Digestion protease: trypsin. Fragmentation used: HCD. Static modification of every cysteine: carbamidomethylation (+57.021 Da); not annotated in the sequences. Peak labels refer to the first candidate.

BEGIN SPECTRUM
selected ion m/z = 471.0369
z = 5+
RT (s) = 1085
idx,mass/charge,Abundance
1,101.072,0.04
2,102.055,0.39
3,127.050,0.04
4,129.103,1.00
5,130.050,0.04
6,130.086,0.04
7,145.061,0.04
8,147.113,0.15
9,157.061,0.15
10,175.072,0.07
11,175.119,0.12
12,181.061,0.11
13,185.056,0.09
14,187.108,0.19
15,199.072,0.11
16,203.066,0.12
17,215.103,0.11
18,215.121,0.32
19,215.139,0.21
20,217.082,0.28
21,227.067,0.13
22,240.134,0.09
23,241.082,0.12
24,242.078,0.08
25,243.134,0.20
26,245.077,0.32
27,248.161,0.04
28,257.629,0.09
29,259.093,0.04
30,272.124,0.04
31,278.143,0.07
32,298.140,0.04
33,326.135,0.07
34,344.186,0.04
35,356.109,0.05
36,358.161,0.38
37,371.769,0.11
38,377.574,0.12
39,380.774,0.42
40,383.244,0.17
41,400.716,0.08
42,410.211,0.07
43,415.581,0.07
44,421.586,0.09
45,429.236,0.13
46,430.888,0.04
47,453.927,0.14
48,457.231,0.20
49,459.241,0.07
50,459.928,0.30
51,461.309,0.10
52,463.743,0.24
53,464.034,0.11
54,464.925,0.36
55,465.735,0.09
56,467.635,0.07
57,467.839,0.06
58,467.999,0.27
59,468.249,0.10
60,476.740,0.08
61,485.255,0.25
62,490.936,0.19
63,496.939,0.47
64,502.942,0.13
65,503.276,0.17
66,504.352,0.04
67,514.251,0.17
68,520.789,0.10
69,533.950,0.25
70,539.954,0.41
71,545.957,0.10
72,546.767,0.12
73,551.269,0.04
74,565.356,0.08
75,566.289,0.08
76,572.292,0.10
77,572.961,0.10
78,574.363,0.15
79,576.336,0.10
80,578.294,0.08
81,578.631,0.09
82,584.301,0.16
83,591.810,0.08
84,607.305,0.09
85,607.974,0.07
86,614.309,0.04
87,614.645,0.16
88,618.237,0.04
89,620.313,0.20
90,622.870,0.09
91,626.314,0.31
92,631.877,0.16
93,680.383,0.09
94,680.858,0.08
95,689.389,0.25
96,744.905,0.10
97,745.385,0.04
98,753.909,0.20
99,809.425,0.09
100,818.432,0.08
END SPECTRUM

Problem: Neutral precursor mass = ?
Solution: Neutral mass: 2350.148 Da; formula: (m/z − 1.00728) × 5.

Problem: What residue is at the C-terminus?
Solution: Lysine, K.

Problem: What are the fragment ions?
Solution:
y(1)	147.113
y(2)	248.161
y(4)	504.352
y(6)++	380.774
y(10)++	574.363
y(10)+++	383.244
y(11)++	631.877
y(11)+++	421.586
y(12)++	689.389
y(12)+++	459.928
y(13)++	753.909
y(13)+++	502.942
y(14)++	818.432
y(14)+++	545.957
y(15)+++	584.301
b(2)	243.134
b(3)	358.161
b(4)	457.231
b(5)	514.251
y(1)-H2O	129.103
y(1)-NH3	130.086
y(6)-H2O++	371.769
y(10)-H2O++	565.356
y(11)-H2O++	622.870
y(12)-H2O++	680.383
y(13)-H2O++	744.905
y(14)-H2O++	809.425
a(2)	215.139
a(4)	429.236
prec-NH3^5	467.635
DVG internal	272.124
immonium E	102.055
prec-NH3^5 iso1	467.839
y(13)+++ iso1	503.276

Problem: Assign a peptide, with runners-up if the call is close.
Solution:
1. IEDVGSDEEDDSGKDKKKKTK, 99%

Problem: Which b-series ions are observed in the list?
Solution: b2, b3, b4 and b5.